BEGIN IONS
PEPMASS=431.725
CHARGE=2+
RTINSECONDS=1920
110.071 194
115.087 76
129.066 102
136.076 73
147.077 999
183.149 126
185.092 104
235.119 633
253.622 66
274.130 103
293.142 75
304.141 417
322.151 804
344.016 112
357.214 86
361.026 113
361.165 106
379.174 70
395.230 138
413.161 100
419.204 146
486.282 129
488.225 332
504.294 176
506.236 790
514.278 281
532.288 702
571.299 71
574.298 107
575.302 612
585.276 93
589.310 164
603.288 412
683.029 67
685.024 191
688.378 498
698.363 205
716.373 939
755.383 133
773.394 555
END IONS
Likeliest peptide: SPHPSPLGA
Chance of being right: 0.99
Modifications: none | Formula: C38H59N11O12 | Calculated mass: 861.4345 Da | Matched intensity: 70% | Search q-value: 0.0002 | Measured neutral mass: 861.435 Da
Labelled peaks: 110.071 = imm(H), 129.066 = y2-H2O, 147.077 = y2, 185.092 = b2, 235.119 = PH internal, 253.622 = b5++, 293.142 = b6-H2O++, 304.141 = b3-H2O, 322.151 = b3, 357.214 = y4, 395.230 = PSPL internal, 419.204 = b4, 488.225 = b5-H2O, 506.236 = b5, 585.276 = b6-H2O, 603.288 = b6, 688.378 = a7, 698.363 = b7-H2O, 716.373 = b7, 755.383 = b8-H2O, 773.394 = b8

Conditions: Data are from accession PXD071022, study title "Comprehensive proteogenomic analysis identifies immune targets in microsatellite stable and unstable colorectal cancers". Species: Homo sapiens. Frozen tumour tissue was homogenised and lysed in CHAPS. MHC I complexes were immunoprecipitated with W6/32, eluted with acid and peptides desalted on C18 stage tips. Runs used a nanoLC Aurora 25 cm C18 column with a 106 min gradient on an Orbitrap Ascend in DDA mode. The sample: material: primary tumor tissue (large intestine); clinical group: mucinous adenocarcinoma; extract: HLA class I peptides (W6/32 immunoprecipitation). No protease digestion was performed before the peptides were measured. Note that the instrument was Orbitrap Ascend.